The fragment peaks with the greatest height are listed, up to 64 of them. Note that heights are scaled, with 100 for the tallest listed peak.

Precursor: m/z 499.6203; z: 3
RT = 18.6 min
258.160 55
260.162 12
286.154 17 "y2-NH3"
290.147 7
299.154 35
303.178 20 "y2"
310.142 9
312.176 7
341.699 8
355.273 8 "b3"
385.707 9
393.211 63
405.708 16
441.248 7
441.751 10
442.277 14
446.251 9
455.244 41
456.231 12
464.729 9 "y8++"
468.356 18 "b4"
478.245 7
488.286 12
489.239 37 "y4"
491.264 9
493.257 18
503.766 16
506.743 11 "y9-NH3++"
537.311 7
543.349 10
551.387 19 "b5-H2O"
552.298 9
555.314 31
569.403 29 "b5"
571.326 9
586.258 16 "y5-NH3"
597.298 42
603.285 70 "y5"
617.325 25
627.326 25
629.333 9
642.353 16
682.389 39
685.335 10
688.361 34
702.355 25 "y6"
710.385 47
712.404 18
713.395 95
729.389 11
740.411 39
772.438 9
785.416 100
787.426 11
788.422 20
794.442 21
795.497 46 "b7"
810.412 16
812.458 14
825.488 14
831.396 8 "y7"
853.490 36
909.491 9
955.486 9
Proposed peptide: KLIITPEVNGEQR
Probability: 99%
Chemical formula: C65H113N19O21
Calculated mass: 1495.8358 Da
Share of listed intensity explained: 23%
Backbone bonds with an ion: 8 of 12
Neutral mass: 1495.839 Da
Stretches of unproven order: K1-I3, G10-E11, Q12-R13
Probable second peptide in the scan: VRDEPIPAEELAR (3+, m/z 498.93): 488.286 -> y4 | 597.298 -> b5 | 617.325 -> y5 | 688.361 -> y6 | 710.385 -> b6 | 785.416 -> y7

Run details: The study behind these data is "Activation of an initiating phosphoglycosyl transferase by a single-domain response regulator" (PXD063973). The sample derives from Myxococcus xanthus DK 1622. Experimental condition: strain: DK1622 background; material: cells. Proteolysis was carried out with trypsin. Which instrument and fragmentation? Orbitrap Exploris 480 and HCD.